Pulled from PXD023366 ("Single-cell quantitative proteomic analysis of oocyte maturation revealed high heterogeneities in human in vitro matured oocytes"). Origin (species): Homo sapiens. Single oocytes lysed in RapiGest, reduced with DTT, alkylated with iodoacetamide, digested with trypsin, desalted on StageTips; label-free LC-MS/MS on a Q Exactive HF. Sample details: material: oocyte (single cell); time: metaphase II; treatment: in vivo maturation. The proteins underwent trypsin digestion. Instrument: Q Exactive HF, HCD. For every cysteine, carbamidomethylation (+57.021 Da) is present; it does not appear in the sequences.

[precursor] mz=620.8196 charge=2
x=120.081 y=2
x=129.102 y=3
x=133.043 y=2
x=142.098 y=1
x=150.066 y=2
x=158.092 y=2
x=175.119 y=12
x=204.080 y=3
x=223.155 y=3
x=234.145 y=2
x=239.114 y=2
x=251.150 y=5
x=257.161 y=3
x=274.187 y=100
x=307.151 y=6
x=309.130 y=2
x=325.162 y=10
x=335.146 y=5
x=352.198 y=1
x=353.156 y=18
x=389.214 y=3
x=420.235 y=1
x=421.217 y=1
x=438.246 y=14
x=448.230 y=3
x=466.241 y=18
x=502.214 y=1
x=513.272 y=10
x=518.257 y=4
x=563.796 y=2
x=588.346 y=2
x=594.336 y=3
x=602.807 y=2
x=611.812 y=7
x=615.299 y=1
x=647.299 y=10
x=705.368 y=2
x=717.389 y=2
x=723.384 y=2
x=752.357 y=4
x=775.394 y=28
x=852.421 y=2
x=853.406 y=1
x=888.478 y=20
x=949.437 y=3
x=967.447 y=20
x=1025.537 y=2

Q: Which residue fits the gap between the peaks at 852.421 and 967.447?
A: They sit 115.026 apart, and that matches aspartate (D) (residue mass 115.027).

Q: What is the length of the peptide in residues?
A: The peptide has 11 residues.

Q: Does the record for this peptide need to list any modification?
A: None.

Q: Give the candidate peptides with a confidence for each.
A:
  GGTHLKEEDVR: 0.99

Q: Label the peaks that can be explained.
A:
- y1-NH3, 158.092
- y1, 175.119
- internal HL-CO, 223.155
- internal TH, 239.114
- internal HL, 251.150
- y2-NH3, 257.161
- y2, 274.187
- a4, 325.162
- b4-H2O, 335.146
- internal THL, 352.198
- b4, 353.156
- y3, 389.214
- a5, 438.246
- b5-H2O, 448.230
- b5, 466.241
- internal KEED, 502.214
- y8 2+, 513.272
- y4, 518.257
- y9 2+, 563.796
- b6, 594.336
- prec-H2O 2+, 611.812
- y5, 647.299
- b7-H2O, 705.368
- b7, 723.384
- y6, 775.394
- b8, 852.421
- y7, 888.478
- b9-H2O, 949.437
- b9, 967.447
- y8, 1025.537

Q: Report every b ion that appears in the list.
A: b4, b5, b6, b7, b8 and b9.

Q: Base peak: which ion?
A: At m/z 274.187: y2, corresponding to the last 2 residues (VR), charge 1+.

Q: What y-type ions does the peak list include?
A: y1, y2, y3, y4, y5, y6, y7, y8 and y9.

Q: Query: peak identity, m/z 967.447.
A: The peak at m/z 967.447 is assigned to b9, which represents the first 9 residues (GGTHLKEED), charge 1+.